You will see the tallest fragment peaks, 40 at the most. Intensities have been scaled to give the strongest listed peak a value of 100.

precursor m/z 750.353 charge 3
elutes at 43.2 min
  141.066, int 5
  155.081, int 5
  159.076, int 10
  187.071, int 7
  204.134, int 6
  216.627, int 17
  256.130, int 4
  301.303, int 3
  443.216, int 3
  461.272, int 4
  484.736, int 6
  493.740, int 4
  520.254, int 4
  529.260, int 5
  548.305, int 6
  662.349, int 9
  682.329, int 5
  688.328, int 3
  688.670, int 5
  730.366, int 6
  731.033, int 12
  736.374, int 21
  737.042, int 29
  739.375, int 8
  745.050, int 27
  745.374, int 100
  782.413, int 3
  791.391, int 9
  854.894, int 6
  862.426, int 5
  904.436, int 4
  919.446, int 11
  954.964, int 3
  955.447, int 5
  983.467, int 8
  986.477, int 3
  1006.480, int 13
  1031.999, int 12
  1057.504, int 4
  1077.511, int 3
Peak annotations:
mz,ion
204.134,y2
461.272,y5
548.305,y6
662.349,y7
791.391,y8
862.426,y9
919.446,y10
1006.480,y11
1077.511,y12
854.894,y18²⁺
904.436,y19²⁺
954.964,y20²⁺
983.467,y21²⁺
1031.999,y22²⁺
688.328,y22³⁺
187.071,b2
736.374,b8-H2O
159.076,a2
256.130,a3
Interpretation: GEPGTVGRVDCTASGAENSGSLGK
Assignment confidence: confident, 99%
Calculated mass: 2248.0390 Da
Matched intensity: 36%
Organism: Mus musculus

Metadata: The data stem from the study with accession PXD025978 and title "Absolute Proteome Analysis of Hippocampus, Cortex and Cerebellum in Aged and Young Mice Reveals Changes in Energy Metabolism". The sample was prepared from Mus musculus. Experimental condition: strain: C57BL/10J; extract: SDS lysate, MED FASP LysC and trypsin digest. Proteolysis: trypsin. Acquired on Q Exactive HF with HCD.